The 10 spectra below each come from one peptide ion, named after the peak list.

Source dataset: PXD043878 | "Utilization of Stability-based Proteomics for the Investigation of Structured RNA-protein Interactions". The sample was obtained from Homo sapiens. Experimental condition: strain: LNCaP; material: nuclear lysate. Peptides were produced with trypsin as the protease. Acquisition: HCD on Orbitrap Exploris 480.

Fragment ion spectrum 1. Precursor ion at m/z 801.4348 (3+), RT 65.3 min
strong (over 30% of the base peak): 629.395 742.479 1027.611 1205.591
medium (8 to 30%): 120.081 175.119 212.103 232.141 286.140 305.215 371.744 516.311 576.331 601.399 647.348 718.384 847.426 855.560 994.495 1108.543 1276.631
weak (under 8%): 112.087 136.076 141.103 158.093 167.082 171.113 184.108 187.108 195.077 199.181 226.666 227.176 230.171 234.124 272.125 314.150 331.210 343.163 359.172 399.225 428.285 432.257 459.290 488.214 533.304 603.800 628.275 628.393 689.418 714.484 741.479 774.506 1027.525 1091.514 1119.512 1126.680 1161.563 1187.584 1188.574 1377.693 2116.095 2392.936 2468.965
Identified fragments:
175.119	y1
232.141	y2
331.210	y3
432.257	y4
533.304	y5
647.348	y6
718.384	y7
847.426	y8
994.495	y9
1108.543	y10
1205.591	y11
1276.631	y12
459.290	b2
516.311	b3
629.395	b4
742.479	b5
855.560	b6
1027.611	b8
1126.680	b9
158.093	y1-NH3
1091.514	y10-NH3
1187.584	y11-H2O
1188.574	y11-NH3
601.399	a4
714.484	a5
171.113	GL internal
184.108	PN-CO internal
199.181	LL-CO internal
212.103	PN internal
227.176	LL internal
272.125	GDV internal
286.140	LGD internal
343.163	GDVA internal
359.172	PNF internal
399.225	LLGD internal
488.214	PNFE internal
112.087	R-NH3 immonium
120.081	F immonium
305.215	tag ion
Best match: (+304.21)-PGGLLLGDVAPNFEANTTVGR
Confidence: 0.99
Could also be: n/a
PTMs: a TMTpro tag on the N-terminus
Order not fixed by the main ion series: P1-G2, G7-D8

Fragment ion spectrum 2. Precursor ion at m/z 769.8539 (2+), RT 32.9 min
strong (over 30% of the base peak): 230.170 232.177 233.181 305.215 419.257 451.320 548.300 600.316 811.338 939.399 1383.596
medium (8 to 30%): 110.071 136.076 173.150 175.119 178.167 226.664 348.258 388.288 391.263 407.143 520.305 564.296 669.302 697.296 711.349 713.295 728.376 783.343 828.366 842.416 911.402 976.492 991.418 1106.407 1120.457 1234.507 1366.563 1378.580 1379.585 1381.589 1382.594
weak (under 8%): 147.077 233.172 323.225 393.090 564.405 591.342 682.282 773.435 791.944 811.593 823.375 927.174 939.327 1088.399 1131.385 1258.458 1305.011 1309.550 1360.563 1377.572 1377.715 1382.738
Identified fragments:
451.320	y1
600.316	y2
728.376	y3
842.416	y4
991.418	y5
1120.457	y6
419.257	b1
548.300	b2
697.296	b3
811.338	b4
939.399	b5
1088.399	b6
711.349	y3-NH3
391.263	a1
520.305	a2
669.302	a3
783.343	a4
911.402	a5
393.090	EC(+45.99)N internal
305.215	tag ion
Best match: (+304.21)-NEC(+45.99)NQC(+45.99)K(+304.21)
Confidence: 0.99
Could also be: n/a
PTMs: a TMTpro tag on the N-terminus, methylthio (MMTS) blocking on C3, methylthio (MMTS) blocking on C6 and a TMTpro tag on K7
Order not fixed by the main ion series: none

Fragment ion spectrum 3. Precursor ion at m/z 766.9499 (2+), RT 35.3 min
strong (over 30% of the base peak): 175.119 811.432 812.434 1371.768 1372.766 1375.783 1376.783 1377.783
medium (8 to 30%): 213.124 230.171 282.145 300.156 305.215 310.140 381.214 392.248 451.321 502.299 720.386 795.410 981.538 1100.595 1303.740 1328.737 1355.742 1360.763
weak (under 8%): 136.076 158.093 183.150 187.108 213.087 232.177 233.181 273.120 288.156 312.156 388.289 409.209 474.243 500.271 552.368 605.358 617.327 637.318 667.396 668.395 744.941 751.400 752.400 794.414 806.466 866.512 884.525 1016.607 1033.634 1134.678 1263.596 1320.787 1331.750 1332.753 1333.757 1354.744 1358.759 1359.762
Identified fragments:
451.321	y1
552.368	y2
667.396	y3
1033.634	y6
1134.678	y7
1320.787	y9
213.124	b2
300.156	b3
500.271	b5
866.512	b8
981.538	b9
806.466	y4-NH3
1016.607	y6-NH3
282.145	b3-H2O
381.214	b4-H2O
305.215	tag ion
Best match: (+42.01)-AVSVTPIRDTK(+304.21)
Confidence: 0.99
Could also be: n/a
PTMs: acetylation on the N-terminus and a TMTpro tag on K11
Order not fixed by the main ion series: A1-V2, P6-R8

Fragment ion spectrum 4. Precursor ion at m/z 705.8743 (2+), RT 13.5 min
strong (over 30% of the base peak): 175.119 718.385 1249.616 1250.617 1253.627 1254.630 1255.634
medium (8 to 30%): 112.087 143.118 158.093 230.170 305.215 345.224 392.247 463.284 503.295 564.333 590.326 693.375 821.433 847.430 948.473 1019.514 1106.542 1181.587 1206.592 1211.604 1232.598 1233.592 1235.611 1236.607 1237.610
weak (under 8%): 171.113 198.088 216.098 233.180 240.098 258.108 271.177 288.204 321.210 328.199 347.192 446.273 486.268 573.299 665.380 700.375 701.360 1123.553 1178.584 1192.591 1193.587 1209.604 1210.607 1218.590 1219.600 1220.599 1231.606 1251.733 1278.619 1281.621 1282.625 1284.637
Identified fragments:
175.119	y1
288.204	y2
345.224	y3
446.273	y4
503.295	y5
590.326	y6
718.385	y7
847.430	y8
948.473	y9
1019.514	y10
392.247	b1
463.284	b2
564.333	b3
693.375	b4
821.433	b5
1123.553	b9
158.093	y1-NH3
271.177	y2-NH3
328.199	y3-NH3
486.268	y5-NH3
573.299	y6-NH3
700.375	y7-H2O
701.360	y7-NH3
665.380	a4
198.088	GTG-H2O internal
216.098	GTG internal
112.087	R-NH3 immonium
305.215	tag ion
Best match: (+304.21)-SATEQSGTGIR
Confidence: 0.99
Could also be: n/a
PTMs: a TMTpro tag on the N-terminus
Order not fixed by the main ion series: none

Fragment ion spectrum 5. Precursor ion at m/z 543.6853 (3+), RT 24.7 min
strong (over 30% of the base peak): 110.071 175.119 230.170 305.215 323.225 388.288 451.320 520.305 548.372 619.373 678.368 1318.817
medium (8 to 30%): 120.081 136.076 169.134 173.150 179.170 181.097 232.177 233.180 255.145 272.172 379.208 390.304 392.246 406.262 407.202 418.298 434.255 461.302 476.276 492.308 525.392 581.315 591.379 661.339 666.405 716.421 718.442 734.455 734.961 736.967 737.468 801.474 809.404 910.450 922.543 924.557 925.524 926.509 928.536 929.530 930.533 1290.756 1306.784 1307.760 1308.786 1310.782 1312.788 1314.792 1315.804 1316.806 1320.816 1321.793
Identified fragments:
451.320	y1
548.372	y2
418.298	b1
390.304	a1
305.215	tag ion
Best match: (+304.21)-LGSSK(+304.21)PK(+304.21)
Confidence: 0.90
Could also be: n/a
PTMs: a TMTpro tag on the N-terminus, a TMTpro tag on K5 and a TMTpro tag on K7
Order not fixed by the main ion series: G2-K5

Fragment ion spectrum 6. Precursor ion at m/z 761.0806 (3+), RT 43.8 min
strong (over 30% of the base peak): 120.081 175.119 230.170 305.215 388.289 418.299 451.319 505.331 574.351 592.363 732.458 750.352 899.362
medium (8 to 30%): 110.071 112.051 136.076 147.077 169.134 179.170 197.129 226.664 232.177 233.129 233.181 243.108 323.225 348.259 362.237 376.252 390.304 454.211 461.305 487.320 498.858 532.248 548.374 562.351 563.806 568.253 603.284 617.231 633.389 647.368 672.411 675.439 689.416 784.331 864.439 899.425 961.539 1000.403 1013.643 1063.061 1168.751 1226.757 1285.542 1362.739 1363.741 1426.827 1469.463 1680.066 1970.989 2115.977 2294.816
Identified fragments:
451.319	y1
498.858	y3^2
1168.751	y5
454.211	b1
568.253	b2
784.331	b4
899.362	b5
1000.403	b6
1285.542	b9
305.215	tag ion
Best match: (+304.21)-C(+45.99)NTDDTIGDLK(+304.21)K(+304.21)
Confidence: 0.90
Could also be: n/a
PTMs: a TMTpro tag on the N-terminus, methylthio (MMTS) blocking on C1, a TMTpro tag on K11 and a TMTpro tag on K12
Order not fixed by the main ion series: T3-D4, G8-D9, L10-K11

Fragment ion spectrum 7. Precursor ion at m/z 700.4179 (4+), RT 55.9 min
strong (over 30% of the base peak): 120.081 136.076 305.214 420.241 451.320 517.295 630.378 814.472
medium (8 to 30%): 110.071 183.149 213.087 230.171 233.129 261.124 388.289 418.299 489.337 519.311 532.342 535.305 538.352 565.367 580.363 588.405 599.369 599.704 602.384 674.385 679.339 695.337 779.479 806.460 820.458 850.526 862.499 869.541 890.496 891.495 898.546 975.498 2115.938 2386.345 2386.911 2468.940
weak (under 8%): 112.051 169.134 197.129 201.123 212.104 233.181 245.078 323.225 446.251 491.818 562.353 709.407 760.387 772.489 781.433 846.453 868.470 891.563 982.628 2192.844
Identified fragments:
451.320	y1
580.363	y2
814.472	y4
898.546	y10^2
599.369	y10^3
420.241	b1
517.295	b2
630.378	b3
890.496	b5
562.353	y2-H2O
602.384	a3
862.499	a5
233.129	PY-CO internal
261.124	PY internal
772.489	PLEK(+304.21) internal
869.541	PPLEK(+304.21) internal
982.628	PPLEK(+304.21)L internal
110.071	H immonium
136.076	Y immonium
305.214	tag ion
599.704	y10^3 isotope
891.495	b5 isotope
Best match: (+304.21)-DPIPYLPPLEK(+304.21)LPHEK(+304.21)
Confidence: 0.99
Could also be: n/a
PTMs: a TMTpro tag on the N-terminus, a TMTpro tag on K11 and a TMTpro tag on K16
Order not fixed by the main ion series: P4-Y5, P7-L12, P13-H14

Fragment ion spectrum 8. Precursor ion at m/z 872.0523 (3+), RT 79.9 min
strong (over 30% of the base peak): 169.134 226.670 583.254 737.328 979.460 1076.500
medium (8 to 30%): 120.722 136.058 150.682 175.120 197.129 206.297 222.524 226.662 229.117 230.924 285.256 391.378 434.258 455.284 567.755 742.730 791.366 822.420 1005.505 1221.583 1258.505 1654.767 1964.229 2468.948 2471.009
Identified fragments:
175.120	y1
791.366	y6
434.258	b1
583.254	b2
737.328	b4
979.460	b6
1076.500	b7
Best match: (+304.21)-EC(+45.99)PGIEPVC(+45.99)VDLGDWEATER
Confidence: 0.90
Could also be: n/a
PTMs: a TMTpro tag on the N-terminus, methylthio (MMTS) blocking on C2 and methylthio (MMTS) blocking on C9
Order not fixed by the main ion series: P3-G4, I5-E6, V8-D14, W15-E19

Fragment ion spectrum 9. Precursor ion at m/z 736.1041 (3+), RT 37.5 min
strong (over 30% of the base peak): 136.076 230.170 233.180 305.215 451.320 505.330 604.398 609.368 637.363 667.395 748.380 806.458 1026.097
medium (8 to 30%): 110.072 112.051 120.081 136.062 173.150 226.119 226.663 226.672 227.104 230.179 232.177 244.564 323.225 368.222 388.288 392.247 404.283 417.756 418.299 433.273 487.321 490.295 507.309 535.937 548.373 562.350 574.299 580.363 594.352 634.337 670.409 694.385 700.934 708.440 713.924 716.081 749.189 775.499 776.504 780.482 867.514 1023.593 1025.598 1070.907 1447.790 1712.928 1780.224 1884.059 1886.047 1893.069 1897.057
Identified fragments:
451.320	y1
580.363	y2
667.395	y3
780.482	y4
867.514	y5
700.934	y7^2
392.247	b1
505.330	b2
604.398	b3
806.458	b5
670.409	b7^2
713.924	b8^2
562.350	y2-H2O
487.321	b2-H2O
305.215	tag ion
Best match: (+304.21)-SLVSDK(+304.21)TSISEK(+304.21)
Confidence: 0.99
Could also be: n/a
PTMs: a TMTpro tag on the N-terminus, a TMTpro tag on K6 and a TMTpro tag on K12
Order not fixed by the main ion series: S4-D5, K6-T7

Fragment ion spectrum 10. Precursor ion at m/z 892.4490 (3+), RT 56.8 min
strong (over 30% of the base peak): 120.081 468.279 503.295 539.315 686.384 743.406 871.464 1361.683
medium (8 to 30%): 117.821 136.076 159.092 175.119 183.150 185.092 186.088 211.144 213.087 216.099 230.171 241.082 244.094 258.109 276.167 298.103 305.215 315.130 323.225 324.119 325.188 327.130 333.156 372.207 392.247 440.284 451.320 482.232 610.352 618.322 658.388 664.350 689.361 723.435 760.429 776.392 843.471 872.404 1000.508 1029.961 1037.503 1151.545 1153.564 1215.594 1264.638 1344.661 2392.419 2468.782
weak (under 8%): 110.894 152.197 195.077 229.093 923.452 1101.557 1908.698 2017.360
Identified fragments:
175.119	y1
276.167	y2
503.295	y4
618.322	y5
689.361	y6
776.392	y7
923.452	y8
1037.503	y9
1151.545	y10
1264.638	y11
1361.683	y12
468.279	b1
539.315	b2
686.384	b3
743.406	b4
871.464	b5
1000.508	b6
1101.557	b7
1215.594	b8
1344.661	y12-NH3
440.284	a1
658.388	a3
843.471	a5
183.150	PL-CO internal
186.088	GQ internal
211.144	PL internal
216.099	TN internal
229.093	NN internal
244.094	DQ internal
258.109	QE internal
315.130	GQE internal
325.188	PLN internal
333.156	FGQ internal
120.081	F immonium
136.076	Y immonium
305.215	tag ion
Best match: (+304.21)-YAFGQETNVPLNNFSADQVTR
Confidence: 0.99
Could also be: n/a
PTMs: a TMTpro tag on the N-terminus
Order not fixed by the main ion series: Q18-V19